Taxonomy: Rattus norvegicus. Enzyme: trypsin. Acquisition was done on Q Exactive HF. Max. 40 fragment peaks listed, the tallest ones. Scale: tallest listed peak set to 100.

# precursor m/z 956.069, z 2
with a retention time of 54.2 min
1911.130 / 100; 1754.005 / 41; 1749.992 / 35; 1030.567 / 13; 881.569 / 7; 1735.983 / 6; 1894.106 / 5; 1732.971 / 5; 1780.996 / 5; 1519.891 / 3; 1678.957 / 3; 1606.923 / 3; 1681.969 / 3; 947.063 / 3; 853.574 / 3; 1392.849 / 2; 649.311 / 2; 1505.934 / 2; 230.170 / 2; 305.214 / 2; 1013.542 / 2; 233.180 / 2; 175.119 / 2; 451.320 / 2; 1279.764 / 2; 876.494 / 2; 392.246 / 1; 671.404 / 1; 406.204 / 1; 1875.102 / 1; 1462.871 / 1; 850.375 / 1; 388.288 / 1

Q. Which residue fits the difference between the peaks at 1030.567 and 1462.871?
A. gap=432.304; residue=lysine (K) with a TMTpro tag; residue mass=432.302

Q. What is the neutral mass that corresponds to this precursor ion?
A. The value is 1910.123 Da, the product of (m/z − 1.00728) and 2.

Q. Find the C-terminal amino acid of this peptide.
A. Arginine, symbol R.

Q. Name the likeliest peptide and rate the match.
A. [TMTpro]-SGK[TMTpro]PGPFLLSGSR
Confidence: 99%

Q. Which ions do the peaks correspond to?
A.
175.119: y1
305.214: tag ion
392.246: b1
406.204: y4
853.574: a3
876.494: y8
881.569: b3
947.063: parent-H2O²⁺
1013.542: y10-NH3
1030.567: y10
1279.764: b7
1392.849: b8
1462.871: y11
1505.934: b9
1519.891: y12
1911.130: parent

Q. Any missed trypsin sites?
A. Zero missed sites.

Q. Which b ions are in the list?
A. b1, b3, b7, b8 and b9.

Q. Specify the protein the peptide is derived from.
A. Platelet-activating factor acetylhydrolase IB subunit alpha (Pafah1b1, P63004), residues 304 to 316; it is shared, with other genes numbering 1.